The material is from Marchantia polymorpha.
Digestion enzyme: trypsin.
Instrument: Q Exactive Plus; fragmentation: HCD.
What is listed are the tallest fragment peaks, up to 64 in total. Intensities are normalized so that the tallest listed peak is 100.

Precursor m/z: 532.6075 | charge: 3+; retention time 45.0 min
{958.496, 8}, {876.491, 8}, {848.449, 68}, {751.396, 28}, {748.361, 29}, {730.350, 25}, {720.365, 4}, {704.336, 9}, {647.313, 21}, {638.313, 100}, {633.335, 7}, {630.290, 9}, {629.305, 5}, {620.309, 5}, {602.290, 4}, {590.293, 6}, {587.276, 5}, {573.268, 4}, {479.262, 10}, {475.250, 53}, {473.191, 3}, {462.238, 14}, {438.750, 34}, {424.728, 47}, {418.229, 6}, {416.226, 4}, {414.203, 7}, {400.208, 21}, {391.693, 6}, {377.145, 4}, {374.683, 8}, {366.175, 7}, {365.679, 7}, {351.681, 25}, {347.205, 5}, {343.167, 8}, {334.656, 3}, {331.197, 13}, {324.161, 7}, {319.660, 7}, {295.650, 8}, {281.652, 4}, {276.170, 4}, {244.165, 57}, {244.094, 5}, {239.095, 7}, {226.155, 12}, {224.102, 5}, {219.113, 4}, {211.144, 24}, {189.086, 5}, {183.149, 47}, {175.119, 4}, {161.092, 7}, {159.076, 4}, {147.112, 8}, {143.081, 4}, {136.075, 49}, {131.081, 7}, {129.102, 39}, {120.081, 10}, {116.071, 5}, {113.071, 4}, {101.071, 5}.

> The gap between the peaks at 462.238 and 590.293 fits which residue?
Between the peaks lies a gap of 128.055, matching glutamine (Q), for which the residue mass is 128.059.

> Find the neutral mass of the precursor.
1594.801 Da, obtained as 3 × (m/z − 1.00728).

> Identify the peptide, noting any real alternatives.
KFADQGTPLYGSSPK (confident, 99%)

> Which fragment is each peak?
| m/z | ion |
|---|---|
| 638.313 | y6 |
| 848.449 | y8 |
| 244.165 | y2 |
| 475.250 | y5 |
| 136.075 | Y immonium |
| 183.149 | int(PL-CO) |
| 424.728 | y8^2 |
| 129.102 | y1-H2O |
| 748.361 | b7 |
| 751.396 | y7 |
| 730.350 | b7-H2O |
| 211.144 | int(PL) |
| 647.313 | b6 |
| 462.238 | b4 |
| 331.197 | y3 |
| 226.155 | y2-H2O |
| 120.081 | F immonium |
| 630.290 | b6-NH3 |
| 958.496 | b9 |
| 147.112 | y1 |
| 374.683 | b7^2 |
| 295.650 | b5^2 |
| 131.081 | int(GT-CO) |
| 319.660 | y6^2 |
| 365.679 | b7-H2O^2 |
| 414.203 | b8-H2O^2 |
| 324.161 | b6^2 |
| 418.229 | y4 |
| 590.293 | b5 |
| 101.071 | Q immonium |
| 347.205 | b3 |
| 629.305 | b6-H2O |
| 244.094 | int(DQ) |
| 219.113 | int(FA) |
| 276.170 | b2 |
| 720.365 | a7 |
| 573.268 | b5-NH3 |
| 159.076 | int(GT) |

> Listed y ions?
y1, y2, y3, y4, y5, y6, y7 and y8.